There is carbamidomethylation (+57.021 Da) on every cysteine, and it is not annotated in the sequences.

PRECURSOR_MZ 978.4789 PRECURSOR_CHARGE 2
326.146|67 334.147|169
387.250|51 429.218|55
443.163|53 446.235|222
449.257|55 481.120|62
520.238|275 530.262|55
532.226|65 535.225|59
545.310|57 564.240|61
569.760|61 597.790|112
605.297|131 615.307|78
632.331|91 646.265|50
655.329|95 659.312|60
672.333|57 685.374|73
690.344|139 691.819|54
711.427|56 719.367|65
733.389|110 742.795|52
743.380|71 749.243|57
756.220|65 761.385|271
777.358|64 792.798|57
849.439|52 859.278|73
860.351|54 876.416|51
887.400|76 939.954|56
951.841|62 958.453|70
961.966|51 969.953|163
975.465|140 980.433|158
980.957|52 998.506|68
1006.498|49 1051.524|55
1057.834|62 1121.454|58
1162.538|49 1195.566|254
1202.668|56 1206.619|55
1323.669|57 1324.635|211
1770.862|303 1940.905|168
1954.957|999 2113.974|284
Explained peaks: 446.235 y4 | 545.310 y5 +V | 632.331 y6 +S | 733.389 y7 +T | 1195.566 y11 | 520.238 b5 | 690.344 b7 +LG | 761.385 b8 +A | 1324.635 b13 | 958.453 y9-NH3 | 876.416 y17-H2O^2 | 615.307 b6-H2O | 672.333 b7-H2O | 743.380 b8-H2O | 969.953 parent-NH3^2
Assignment: SVFADLGAGYQNTSVNNAK [very likely]
Mods: none; Formula: C84H130N24O30; Mass error: +2.4 ppm; Explained intensity: 30%; Backbone bonds with an ion: 7 of 18; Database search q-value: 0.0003; From protein: Outer membrane protein beta-barrel domain-containing protein (Fjoh_0417, A5FMW9); Taxon: Flavobacterium johnsoniae; Termini: one end was not made by the enzyme; Stretches of unproven order: S1-D5, L6-G7, G9-N12, N16-K19

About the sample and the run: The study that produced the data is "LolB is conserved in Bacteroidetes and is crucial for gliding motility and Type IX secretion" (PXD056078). The sample analysed here came from Flavobacterium johnsoniae. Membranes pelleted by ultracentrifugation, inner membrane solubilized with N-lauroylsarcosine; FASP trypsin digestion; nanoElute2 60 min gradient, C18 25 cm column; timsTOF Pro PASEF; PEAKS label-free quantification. Digest: trypsin. MS/MS acquired on timsTOF Pro.